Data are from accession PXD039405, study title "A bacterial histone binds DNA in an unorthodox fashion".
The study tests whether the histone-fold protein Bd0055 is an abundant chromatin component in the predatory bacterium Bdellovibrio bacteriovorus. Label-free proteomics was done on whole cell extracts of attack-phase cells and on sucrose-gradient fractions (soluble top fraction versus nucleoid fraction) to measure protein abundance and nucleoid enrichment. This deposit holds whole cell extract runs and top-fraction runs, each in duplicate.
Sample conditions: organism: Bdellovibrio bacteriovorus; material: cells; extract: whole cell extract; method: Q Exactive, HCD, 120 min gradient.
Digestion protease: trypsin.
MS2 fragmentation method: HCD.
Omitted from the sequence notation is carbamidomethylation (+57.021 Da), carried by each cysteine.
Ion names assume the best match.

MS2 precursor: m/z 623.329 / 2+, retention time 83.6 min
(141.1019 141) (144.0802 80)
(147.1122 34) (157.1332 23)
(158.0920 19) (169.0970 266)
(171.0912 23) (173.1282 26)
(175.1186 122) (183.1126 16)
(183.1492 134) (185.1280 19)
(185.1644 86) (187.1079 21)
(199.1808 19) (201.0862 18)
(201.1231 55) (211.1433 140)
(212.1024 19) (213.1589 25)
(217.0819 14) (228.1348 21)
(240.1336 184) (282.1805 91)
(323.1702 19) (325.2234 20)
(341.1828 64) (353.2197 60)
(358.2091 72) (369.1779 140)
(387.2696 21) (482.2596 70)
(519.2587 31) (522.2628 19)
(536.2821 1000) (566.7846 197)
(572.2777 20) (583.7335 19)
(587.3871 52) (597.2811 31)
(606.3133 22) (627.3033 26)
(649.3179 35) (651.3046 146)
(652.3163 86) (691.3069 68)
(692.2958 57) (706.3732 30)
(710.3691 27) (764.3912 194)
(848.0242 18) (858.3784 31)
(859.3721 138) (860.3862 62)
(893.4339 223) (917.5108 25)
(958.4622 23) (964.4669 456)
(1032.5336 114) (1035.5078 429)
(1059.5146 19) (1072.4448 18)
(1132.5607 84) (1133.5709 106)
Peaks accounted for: 175.1186 (y1 +R), 536.2821 (y4 +PTY), 651.3046 (y5 +D), 764.3912 (y6 +I), 893.4339 (y7 +E), 964.4669 (y8 +A), 1035.5078 (y9 +A), 1132.5607 (y10 +P), 566.7846 (y10++), 211.1433 (b2 +LP), 282.1805 (b3 +A), 353.2197 (b4 +A), 482.2596 (b5 +E), 710.3691 (b7 +ID), 158.0920 (y1-NH3), 519.2587 (y4-NH3), 183.1492 (a2), 325.2234 (a4), 141.1019 (internal PA-CO), 169.0970 (internal PA), 201.0862 (internal AE), 240.1336 (internal PAA), 369.1779 (internal PAAE), 1133.5709 (y10 isotope)
Sequence: LPAAEIDPTYR - almost certain
Modified residues: none
Theoretical neutral mass: 1244.6401 Da
Matched intensity: 73%
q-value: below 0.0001
Species: Escherichia coli
Order not shown by the fragments: P8-Y10